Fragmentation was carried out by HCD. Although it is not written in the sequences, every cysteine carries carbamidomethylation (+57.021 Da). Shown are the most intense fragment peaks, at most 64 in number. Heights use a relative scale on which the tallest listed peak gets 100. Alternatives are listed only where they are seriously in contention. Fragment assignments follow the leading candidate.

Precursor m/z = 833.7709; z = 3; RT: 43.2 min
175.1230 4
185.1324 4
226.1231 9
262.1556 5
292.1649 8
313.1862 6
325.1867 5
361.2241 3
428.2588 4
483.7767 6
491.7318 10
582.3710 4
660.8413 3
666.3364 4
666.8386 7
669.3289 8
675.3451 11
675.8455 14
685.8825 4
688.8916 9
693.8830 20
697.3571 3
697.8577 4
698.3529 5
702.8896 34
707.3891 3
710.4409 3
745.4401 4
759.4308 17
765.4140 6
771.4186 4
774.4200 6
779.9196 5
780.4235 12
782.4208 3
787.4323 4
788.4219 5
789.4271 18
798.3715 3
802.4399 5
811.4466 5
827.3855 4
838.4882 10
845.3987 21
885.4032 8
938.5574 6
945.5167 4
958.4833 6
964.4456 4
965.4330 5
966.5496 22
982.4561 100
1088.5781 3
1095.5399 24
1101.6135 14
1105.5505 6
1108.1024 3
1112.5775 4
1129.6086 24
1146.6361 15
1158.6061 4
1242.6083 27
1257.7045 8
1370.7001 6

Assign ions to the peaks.
y5	669.3289
y6 +E	798.3715
y7 +S	885.4032
y8 +P	982.4561
y8++	491.7318
y9 +L	1095.5399
y10 +F	1242.6083
y11 +K	1370.7001
b3 +LAQ	313.1862
b5 +IR	582.3710
b7 +QQ	838.4882
b8 +Q	966.5496
b8++	483.7767
b9 +Y	1129.6086
b10 +K	1257.7045
b11++ +F	702.8896
b12++ +L	759.4308
b18++	1108.1024
y8-H2O	964.4456
y8-NH3	965.4330
b9-NH3	1112.5775
b11-H2O++	693.8830
a9	1101.6135
YK internal	292.1649

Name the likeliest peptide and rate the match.
LAQIRQQQYKFLPSELRDEH
Conf.: near certain

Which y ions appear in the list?
y5, y6, y7, y8, y9, y10 and y11.

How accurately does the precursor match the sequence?
Theory gives m/z 833.7749; the error is then -4.9 ppm.